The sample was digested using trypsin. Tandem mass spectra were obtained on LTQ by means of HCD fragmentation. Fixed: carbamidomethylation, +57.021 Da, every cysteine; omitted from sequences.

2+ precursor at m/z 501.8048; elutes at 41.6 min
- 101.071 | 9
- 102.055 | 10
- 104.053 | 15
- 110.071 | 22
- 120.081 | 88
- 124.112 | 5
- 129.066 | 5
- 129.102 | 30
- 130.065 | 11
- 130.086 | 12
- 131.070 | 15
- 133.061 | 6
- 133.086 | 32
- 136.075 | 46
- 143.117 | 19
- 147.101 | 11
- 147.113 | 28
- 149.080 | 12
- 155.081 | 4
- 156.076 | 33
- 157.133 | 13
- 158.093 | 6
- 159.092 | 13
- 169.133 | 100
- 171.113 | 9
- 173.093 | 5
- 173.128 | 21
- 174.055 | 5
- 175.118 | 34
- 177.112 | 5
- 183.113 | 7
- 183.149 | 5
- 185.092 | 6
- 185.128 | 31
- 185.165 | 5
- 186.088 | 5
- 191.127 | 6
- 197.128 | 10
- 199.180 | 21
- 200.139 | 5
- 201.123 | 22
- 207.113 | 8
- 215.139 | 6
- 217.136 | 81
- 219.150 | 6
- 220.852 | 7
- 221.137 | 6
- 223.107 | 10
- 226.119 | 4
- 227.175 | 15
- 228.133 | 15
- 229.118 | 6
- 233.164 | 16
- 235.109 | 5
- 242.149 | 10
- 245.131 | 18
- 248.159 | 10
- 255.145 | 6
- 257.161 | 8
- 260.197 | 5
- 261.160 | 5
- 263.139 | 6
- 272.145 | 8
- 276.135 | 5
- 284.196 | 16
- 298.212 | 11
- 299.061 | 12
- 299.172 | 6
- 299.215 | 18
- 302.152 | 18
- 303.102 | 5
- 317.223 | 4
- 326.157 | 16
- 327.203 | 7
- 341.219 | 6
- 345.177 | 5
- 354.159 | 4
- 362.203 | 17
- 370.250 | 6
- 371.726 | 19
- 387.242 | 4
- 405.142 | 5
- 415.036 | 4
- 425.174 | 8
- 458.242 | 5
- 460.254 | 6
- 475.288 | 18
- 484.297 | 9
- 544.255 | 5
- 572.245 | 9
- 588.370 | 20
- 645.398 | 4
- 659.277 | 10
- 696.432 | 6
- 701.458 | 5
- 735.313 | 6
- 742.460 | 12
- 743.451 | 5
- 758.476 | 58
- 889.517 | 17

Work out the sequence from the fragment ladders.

The precursor appears at m/z 501.8048 with charge 2+; its neutral mass is 1001.595 Da.

We read the y series from the C-terminus, starting from water plus a proton (19.018):
y1 147.113: +128.095 = K
y2 248.159: +101.046 = T
y3 362.203: +114.044 = N
y4 475.288: +113.085 = L/I
y5 588.370: +113.082 = L/I
y6 701.458: +113.088 = L/I
y7 758.476: +57.018 = G
y8 889.517: +131.041 = M
From the final y ion to the whole peptide (MH+): 113.09 = L/I

Reading from the N-terminal end, the b series starts at a proton (1.007):
b2 245.131: +244.124 = a mass that would fit F + P, or L/I + M
b3 302.152: +57.021 = G

The spectrum is assigned to LMGLLLNTK, calculated mass 1001.594 Da. The steps do not tell L from I, so the letters chosen there are not shown by the ladders.

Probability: 99%
Peak annotations:
  147.113 y1
  248.159 y2
  362.203 y3
  475.288 y4
  588.370 y5
  701.458 y6
  758.476 y7
  889.517 y8
  245.131 b2
  302.152 b3
  129.102 y1-18
  130.086 y1-17
  345.177 y3-17
  217.136 a2
  284.196 int. GLL
  341.219 int. LLN
  104.053 M immonium